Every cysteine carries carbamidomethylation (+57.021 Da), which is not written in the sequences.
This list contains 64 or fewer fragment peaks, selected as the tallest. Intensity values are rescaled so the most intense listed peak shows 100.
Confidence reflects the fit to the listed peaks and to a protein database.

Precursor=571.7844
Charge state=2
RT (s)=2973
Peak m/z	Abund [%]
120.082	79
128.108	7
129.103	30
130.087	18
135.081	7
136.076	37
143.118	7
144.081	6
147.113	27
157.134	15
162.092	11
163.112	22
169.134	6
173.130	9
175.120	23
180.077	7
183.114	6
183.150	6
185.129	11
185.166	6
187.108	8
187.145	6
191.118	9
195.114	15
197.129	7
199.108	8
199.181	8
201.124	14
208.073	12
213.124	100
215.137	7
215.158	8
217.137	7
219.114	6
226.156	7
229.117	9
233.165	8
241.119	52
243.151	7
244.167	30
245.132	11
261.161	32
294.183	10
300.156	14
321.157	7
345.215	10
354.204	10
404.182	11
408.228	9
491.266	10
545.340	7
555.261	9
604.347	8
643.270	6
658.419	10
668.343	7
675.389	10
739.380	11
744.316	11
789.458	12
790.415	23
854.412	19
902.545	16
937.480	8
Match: [+42.0106]-VFDAIM[+15.9949]NFK, probability 90%
Modifications: acetylation on the N-terminus and oxidation on M6 | Precursor error: +5.7 ppm | Backbone bonds with an ion: 7 of 8 | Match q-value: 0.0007
Peak annotations: 120.082: imm. F | 129.103: y_1-H2O | 130.087: y_1-NH3 | 147.113: y_1 | 261.161: a_2 | 294.183: y_2 | 300.156: int. DAI | 404.182: b_3 | 408.228: y_3 | 491.266: y_4-CH4SO | 555.261: y_4 | 604.347: y_5-CH4SO | 668.343: y_5 | 675.389: y_6-CH4SO | 739.380: y_6 | 790.415: y_7-CH4SO | 854.412: y_7 | 937.480: y_8-CH4SO

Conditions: The sample under study is from Homo sapiens. Conditions of this sample: strain: HEK293T; material: nuclear extract; genotype: overexpression of HA-tagged ALKBH5; treatment: anti-HA affinity purification (bait HA-ALKBH5); medium: DMEM with 10% fetal bovine serum; extract: anti-HA immunoprecipitate, in-gel. Digested with trypsin. Instrument = Q Exactive; fragmentation = HCD.